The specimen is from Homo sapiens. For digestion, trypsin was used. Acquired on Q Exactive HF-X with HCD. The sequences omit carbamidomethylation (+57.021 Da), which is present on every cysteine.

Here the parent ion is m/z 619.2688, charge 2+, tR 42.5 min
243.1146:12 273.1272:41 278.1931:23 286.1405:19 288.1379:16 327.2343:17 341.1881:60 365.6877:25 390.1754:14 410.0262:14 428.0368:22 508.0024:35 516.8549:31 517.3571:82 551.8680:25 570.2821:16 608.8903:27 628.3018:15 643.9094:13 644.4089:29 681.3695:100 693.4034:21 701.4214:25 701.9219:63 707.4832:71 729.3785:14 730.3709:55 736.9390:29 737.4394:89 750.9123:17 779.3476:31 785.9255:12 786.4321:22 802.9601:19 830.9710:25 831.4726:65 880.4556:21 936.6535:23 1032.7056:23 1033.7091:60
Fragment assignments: b2 = 273.13, y6-H3PO4(2+) = 341.19, y6(2+) = 390.18, precursor-H3PO4(2+) = 570.28, y6-H3PO4 = 681.37, y6 = 779.35
Matches:
1) (+42.01)-MVADPPRDS(+79.97)K (prob. 60%)
Observed mass: 1236.523 Da